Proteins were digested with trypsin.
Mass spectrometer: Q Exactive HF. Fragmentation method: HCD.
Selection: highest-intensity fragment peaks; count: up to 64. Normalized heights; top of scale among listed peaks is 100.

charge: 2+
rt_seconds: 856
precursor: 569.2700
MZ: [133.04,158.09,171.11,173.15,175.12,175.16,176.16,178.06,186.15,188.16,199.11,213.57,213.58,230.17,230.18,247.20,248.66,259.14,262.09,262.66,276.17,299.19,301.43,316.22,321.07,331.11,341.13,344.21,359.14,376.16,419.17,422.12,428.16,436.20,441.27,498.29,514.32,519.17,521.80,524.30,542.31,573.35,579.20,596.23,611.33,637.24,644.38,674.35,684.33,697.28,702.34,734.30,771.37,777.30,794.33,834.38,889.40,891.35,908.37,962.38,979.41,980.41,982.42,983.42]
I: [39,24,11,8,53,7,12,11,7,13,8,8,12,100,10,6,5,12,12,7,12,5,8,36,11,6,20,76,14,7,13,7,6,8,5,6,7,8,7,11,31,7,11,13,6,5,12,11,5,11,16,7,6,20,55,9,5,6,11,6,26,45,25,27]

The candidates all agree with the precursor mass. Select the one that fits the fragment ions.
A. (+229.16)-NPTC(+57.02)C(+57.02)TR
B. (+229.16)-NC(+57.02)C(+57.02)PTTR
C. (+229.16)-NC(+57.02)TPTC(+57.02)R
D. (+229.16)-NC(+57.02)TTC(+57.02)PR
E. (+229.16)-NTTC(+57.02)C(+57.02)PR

Candidate A: (+229.16)-NPTC(+57.02)C(+57.02)TR. Matched ions (b and y): 10 for A, 4 for B, 5 for C, 3 for D and 3 for E.

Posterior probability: 0.99
Peaks accounted for:
- 133.04: imm. C(cam)
- 158.09: y1-NH3
- 171.11: internal PT-CO
- 175.12: y1
- 199.11: internal PT
- 230.17: tag ion
- 259.14: y2-NH3
- 262.09: internal TC(+57.02)
- 276.17: y2
- 316.22: a1
- 321.07: internal C(+57.02)C(+57.02)
- 341.13: internal PTC(+57.02)-H2O
- 344.21: b1
- 359.14: internal PTC(+57.02)
- 419.17: y3-NH3
- 422.12: internal TC(+57.02)C(+57.02)
- 436.20: y3
- 441.27: b2
- 514.32: a3
- 519.17: internal PTC(+57.02)C(+57.02)
- 524.30: b3-H2O
- 542.31: b3
- 579.20: y4-NH3
- 596.23: y4
- 674.35: a4
- 684.33: b4-H2O
- 697.28: y5
- 702.34: b4
- 777.30: y6-NH3
- 794.33: y6